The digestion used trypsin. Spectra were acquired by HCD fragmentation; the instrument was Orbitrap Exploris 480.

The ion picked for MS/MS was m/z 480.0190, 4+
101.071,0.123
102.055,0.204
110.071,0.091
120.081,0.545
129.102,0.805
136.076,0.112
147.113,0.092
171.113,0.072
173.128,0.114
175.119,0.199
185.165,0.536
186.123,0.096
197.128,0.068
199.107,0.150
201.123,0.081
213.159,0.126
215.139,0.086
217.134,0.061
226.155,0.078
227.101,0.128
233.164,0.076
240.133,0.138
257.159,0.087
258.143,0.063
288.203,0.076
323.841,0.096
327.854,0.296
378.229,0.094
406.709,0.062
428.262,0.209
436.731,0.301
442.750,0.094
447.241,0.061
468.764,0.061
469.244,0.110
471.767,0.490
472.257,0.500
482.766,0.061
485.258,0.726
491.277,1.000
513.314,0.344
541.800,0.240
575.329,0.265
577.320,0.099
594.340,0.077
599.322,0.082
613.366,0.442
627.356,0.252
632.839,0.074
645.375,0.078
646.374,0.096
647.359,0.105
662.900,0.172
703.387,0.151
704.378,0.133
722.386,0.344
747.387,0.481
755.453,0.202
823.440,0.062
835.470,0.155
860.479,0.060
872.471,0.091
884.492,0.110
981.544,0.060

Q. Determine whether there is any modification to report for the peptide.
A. Nope.

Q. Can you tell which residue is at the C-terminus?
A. Residue: arginine (R).

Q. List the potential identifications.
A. {"LGKFFEITPEKNPQLR": "secure"}

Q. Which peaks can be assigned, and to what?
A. imm Q = 101.071, imm E = 102.055, imm F = 120.081, b2+ = 171.113, y1+ = 175.119, y4++ = 257.159, y2+ = 288.203, y8+++ = 327.854, y6++ = 378.229, b4-H2O+ = 428.262, y7++ = 442.750, b8++ = 468.764, y8-NH3++ = 482.766, y8++ = 491.277, y4+ = 513.314, y9++ = 541.800, b5-H2O+ = 575.329, y5+ = 627.356, b6-H2O+ = 704.378, b6+ = 722.386, y6+ = 755.453, b7+ = 835.470, y7+ = 884.492, y8+ = 981.544

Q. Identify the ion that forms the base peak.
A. That peak, m/z 491.277, is y8++: the last 8 residues (PEKNPQLR), charge 2+.

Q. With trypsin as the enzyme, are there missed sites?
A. 2: after K3 and K11.